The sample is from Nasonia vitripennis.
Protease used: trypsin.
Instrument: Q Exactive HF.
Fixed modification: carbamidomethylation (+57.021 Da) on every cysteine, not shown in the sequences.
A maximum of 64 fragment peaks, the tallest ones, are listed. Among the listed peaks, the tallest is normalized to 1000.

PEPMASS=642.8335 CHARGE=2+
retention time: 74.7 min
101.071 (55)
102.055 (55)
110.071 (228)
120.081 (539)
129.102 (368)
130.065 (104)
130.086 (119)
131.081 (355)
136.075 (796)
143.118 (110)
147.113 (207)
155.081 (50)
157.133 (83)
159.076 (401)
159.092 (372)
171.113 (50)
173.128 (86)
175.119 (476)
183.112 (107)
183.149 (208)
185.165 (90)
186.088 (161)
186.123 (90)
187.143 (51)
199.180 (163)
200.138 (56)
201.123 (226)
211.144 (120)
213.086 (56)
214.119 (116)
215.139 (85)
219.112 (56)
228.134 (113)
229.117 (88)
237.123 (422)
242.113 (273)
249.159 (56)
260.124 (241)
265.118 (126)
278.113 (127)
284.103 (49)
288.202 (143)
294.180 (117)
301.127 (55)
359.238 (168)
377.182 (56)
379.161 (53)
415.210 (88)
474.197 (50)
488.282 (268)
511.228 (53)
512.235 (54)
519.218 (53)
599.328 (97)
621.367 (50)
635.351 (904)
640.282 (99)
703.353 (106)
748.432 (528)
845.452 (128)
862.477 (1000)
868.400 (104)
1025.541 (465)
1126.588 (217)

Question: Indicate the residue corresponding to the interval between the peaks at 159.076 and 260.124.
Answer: The separation is 101.048, consistent with threonine (T) at residue mass 101.048.

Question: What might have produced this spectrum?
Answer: SATYNLFEAIR - 0.99

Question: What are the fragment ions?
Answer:
175.119 y1 +R
288.202 y2 +I
359.238 y3 +A
488.282 y4 +E
635.351 y5 +F
748.432 y6 +L
862.477 y7 +N
1025.541 y8 +Y
1126.588 y9 +T
159.076 b2 +SA
260.124 b3 +T
845.452 y7-NH3
242.113 b3-H2O
519.218 b5-H2O
131.081 a2
200.138 int NL-CO
228.134 int NL
237.123 int TY-CO
265.118 int TY
278.113 int YN
379.161 int TYN
102.055 imm. E
120.081 imm. F
136.075 imm. Y